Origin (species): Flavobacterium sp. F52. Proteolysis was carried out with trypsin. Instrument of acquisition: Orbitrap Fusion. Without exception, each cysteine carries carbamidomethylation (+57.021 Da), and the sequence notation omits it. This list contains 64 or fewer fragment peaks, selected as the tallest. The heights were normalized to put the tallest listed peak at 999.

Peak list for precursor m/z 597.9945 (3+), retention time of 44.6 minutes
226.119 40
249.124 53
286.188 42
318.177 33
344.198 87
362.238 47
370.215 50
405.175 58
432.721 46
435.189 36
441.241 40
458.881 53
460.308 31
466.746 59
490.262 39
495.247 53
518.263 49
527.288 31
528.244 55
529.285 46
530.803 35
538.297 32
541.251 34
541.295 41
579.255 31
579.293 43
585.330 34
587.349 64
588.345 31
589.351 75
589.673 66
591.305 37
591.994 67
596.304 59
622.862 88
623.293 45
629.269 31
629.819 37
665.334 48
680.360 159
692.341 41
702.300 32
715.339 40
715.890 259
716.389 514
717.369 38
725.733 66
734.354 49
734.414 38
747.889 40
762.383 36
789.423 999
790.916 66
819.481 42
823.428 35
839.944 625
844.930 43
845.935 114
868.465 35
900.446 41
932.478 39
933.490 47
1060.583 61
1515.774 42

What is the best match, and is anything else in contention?
  LTFADALKDVEEISIK [99%]

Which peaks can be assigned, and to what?
TF internal at 249.124 | b(3)-H2O at 344.198 | FADA internal at 405.175 | y(4) at 460.308 | y(8)^2 at 466.746 | b(10)-NH3^2 at 529.285 | y(9)^2 at 530.803 | y(10)^2 at 587.349 | y(5) at 589.351 | p-H2O^3 at 591.994 | y(11)^2 at 622.862 | y(12)^2 at 680.360 | y(13)^2 at 715.890 | y(14)^2 at 789.423 | b(15)^2 at 823.428 | y(15)^2 at 839.944 | y(8) at 932.478 | y(9) at 1060.583 | b(14)-NH3 at 1515.774

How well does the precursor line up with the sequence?
The calculated value is m/z 597.9961, and the resulting error is -2.7 ppm.

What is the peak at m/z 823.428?
For m/z 823.428, the assignment is b(15)^2: the first 15 residues (LTFADALKDVEEISI), charge 2+.

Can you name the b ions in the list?
b15.

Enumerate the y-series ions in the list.
y4, y5, y8, y9, y10, y11, y12, y13, y14 and y15.